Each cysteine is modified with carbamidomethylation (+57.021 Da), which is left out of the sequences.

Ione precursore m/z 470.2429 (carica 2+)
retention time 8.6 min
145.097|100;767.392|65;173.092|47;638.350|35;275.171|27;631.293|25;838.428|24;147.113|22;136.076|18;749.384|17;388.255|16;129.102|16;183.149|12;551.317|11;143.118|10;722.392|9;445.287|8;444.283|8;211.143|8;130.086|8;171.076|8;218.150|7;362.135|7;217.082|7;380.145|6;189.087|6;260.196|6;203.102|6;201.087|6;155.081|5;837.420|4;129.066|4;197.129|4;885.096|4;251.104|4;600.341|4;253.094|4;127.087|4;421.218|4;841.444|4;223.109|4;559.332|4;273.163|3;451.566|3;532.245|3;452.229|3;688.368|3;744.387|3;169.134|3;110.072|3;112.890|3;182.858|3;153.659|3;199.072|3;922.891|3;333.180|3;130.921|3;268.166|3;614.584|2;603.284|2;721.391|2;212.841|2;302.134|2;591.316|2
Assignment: TAESYLGAK
Estimated confidence: 0.99
Elemental formula: C41H66N10O15
Explained intensity: 71%
Bond coverage: 8 of 8
Cleavage: one end was not made by the enzyme
Order not shown by the fragments: none
Annotated peaks: 129.07 = int. GA; 129.10 = y1-H2O; 130.09 = y1-NH3; 136.08 = imm Y; 145.10 = a2; 147.11 = y1; 155.08 = b2-H2O; 173.09 = b2; 189.09 = int. ES-CO; 199.07 = int. ES-H2O; 201.09 = int. AE; 217.08 = int. ES; 218.15 = y2; 223.11 = int. SY-CO; 251.10 = int. SY; 275.17 = y3; 302.13 = b3; 362.14 = int. ESY-H2O; 380.15 = int. ESY; 388.26 = y4; 551.32 = y5; 638.35 = y6; 749.38 = y7-H2O; 767.39 = y7; 838.43 = y8

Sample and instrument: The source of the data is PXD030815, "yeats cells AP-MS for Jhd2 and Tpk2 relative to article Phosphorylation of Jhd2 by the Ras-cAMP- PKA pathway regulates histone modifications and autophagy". Origin (species): Saccharomyces cerevisiae. Experimental condition: material: affinity-purified protein complexes from cell lysate; medium: YPD rich medium; time: grown to OD600 1.0; extract: anti-FLAG or IgG bead affinity purification, on-bead trypsin digest. Enzymatic digestion was performed using trypsin. Data were collected with HCD fragmentation on Q Exactive HF.